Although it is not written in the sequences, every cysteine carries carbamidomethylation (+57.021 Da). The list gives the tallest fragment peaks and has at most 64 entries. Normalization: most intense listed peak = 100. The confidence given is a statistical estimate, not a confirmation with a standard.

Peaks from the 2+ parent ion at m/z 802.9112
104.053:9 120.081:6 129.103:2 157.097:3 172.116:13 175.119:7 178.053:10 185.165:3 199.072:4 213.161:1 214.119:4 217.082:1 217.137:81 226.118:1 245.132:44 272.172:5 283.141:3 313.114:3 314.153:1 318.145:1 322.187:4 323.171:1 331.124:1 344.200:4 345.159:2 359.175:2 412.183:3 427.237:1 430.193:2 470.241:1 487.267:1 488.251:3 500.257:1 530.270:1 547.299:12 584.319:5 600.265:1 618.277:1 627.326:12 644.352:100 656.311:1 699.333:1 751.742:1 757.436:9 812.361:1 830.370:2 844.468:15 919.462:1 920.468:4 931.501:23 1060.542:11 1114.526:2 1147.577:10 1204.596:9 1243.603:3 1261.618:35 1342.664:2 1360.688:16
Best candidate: MIVGGSESSLPPQFR
Probability correct: 0.99
Modifications: none
Molecular formula: C70H113N19O22S
Calculated monoisotopic mass: 1603.8028 Da
Matched intensity: 86%
Cleavages seen: 12 of 14
Measured neutral mass: 1603.808 Da
Order not shown by the fragments: M1-I2, P12-Q13
Ions assigned:
| m/z | ion |
|---|---|
| 644.352 | y5 |
| 217.137 | a2 |
| 245.132 | b2 |
| 1261.618 | y12 |
| 931.501 | y8 |
| 1360.688 | y13 |
| 844.468 | y7 |
| 547.299 | y4 |
| 627.326 | y5-NH3 |
| 1060.542 | y9 |
| 1147.577 | y10 |
| 1204.596 | y11 |
| 104.053 | immonium M |
| 757.436 | y6 |
| 175.119 | y1 |
| 120.081 | immonium F |
| 322.187 | y2 |
| 214.119 | int VGG |
| 344.200 | b3 |
| 199.072 | int SE-H2O |
| 157.097 | int VG |
| 185.165 | int IV-CO |
| 1243.603 | y12-H2O |
| 830.370 | b9-H2O |
| 129.103 | int VG-CO |
| 1342.664 | y13-H2O |
| 217.082 | int SE |
| 226.118 | int PQ |
| 331.124 | int GGSE |
| 530.270 | y4-NH3 |
| 656.311 | b7-H2O |
| 470.241 | int PPQF |
| 323.171 | int PPQ |
| 213.161 | int IV |

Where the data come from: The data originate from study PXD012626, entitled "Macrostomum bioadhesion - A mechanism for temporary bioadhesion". The biological material was derived from Macrostomum lignano. Recorded for this sample: strain: DV1; material: tail tissue; extract: deglycosylated. Protein digestion was performed with trypsin. The peptide ions were fragmented by HCD; the mass spectrometer was Q Exactive.